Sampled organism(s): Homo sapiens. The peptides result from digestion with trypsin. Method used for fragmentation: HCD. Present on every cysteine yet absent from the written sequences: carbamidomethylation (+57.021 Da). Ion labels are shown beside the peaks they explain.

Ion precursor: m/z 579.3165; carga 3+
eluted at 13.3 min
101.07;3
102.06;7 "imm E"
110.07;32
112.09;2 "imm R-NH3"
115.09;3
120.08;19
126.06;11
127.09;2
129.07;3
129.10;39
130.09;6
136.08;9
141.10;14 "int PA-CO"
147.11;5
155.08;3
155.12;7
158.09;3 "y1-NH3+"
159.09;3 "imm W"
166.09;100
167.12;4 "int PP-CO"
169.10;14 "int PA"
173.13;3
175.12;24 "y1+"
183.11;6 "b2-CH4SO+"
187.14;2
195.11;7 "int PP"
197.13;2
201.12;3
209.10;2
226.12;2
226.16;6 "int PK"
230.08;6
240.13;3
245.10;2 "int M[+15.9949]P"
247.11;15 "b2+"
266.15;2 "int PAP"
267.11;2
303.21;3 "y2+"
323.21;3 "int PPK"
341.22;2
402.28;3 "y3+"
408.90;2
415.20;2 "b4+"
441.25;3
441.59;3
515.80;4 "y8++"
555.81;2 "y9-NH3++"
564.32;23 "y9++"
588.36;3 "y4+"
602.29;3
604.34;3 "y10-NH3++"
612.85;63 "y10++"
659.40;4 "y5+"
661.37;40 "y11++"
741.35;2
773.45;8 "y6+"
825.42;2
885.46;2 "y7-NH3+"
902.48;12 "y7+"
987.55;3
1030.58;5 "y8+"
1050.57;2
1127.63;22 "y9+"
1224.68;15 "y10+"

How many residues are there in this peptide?
Length: 15 residues.

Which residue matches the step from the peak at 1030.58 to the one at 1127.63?
A residue mass of 97.05, that of proline (P), matches the observed gap of 97.05.

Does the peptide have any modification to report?
Yes. Mods: oxidation on M2.

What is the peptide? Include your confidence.
VM[+15.9949]PAPPPKENAWVKR (prob. 99%)

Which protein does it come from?
Eukaryotic translation initiation factor 4B (EIF4B, P23588), residues 473 to 487.

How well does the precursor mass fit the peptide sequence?
By calculation the m/z is 579.3153, which means an error of +2.1 ppm.

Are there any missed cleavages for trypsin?
Missed after K8 and K14; count 2.